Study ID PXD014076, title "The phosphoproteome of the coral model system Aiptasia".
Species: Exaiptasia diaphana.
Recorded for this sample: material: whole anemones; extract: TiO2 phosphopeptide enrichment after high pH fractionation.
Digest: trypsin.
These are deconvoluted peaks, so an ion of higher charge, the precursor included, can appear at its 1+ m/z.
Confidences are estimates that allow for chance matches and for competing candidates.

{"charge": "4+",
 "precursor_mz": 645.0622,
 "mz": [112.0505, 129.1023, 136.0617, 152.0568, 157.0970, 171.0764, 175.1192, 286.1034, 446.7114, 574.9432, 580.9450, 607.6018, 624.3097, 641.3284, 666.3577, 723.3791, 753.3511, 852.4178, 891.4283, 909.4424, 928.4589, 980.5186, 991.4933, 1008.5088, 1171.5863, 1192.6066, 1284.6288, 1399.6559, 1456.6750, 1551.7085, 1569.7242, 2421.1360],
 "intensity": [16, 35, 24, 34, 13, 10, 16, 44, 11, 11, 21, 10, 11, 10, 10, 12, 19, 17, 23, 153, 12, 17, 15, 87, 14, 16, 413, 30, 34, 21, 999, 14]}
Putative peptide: GVEGP[+15.9949]KGPNGVP[+15.9949]GDP[+15.9949]GSVGPVGDRGDR
Probability: 0.35
Other candidates: none of these, probability 0.65
Fragment annotation:
175.1192 → y1
928.4589 → y9
1171.5863 → y12
1284.6288 → y13
1399.6559 → y14
1456.6750 → y15
1569.7242 → y16
2421.1360 → y25
157.0970 → b2
641.3284 → b7
852.4178 → b9
909.4424 → b10
1008.5088 → b11
1551.7085 → y16-H2O
891.4283 → b10-H2O
446.7114 → b10-NH3(2+)
129.1023 → a2
980.5186 → a11
171.0764 → internal GP[+15.9949]
286.1034 → internal P[+15.9949]GD